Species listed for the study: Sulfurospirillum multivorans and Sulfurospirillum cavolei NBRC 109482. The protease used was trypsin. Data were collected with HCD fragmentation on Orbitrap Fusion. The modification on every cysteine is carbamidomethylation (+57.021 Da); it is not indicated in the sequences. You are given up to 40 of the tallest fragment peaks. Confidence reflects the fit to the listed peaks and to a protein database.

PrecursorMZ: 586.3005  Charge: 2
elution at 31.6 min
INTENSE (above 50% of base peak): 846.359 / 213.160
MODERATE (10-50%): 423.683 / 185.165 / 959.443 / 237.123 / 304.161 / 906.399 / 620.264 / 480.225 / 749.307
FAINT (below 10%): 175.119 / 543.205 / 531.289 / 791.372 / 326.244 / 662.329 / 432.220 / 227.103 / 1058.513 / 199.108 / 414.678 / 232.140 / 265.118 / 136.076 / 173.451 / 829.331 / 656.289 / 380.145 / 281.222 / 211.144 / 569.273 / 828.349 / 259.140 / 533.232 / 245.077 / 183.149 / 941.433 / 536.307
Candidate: IVLPESNDER
Posterior probability: 0.99
Other possibilities: none close
Theoretical neutral mass: 1170.5881 Da | Matched intensity: 84% | Bond coverage: 8 of 9 | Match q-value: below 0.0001 | Observed mass: 1170.586 Da
Annotation: 175.12 is y1; 183.15 is internal LP-CO; 185.17 is a2; 199.11 is internal PE-CO; 211.14 is internal LP; 213.16 is b2; 227.10 is internal PE; 245.08 is internal DE; 304.16 is y2; 326.24 is b3; 414.68 is y7-H2O++; 423.68 is y7++; 480.23 is y8++; 533.23 is y4; 543.21 is internal PESND; 620.26 is y5; 749.31 is y6; 828.35 is y7-H2O; 829.33 is y7-NH3; 846.36 is y7; 941.43 is y8-H2O; 959.44 is y8; 1058.51 is y9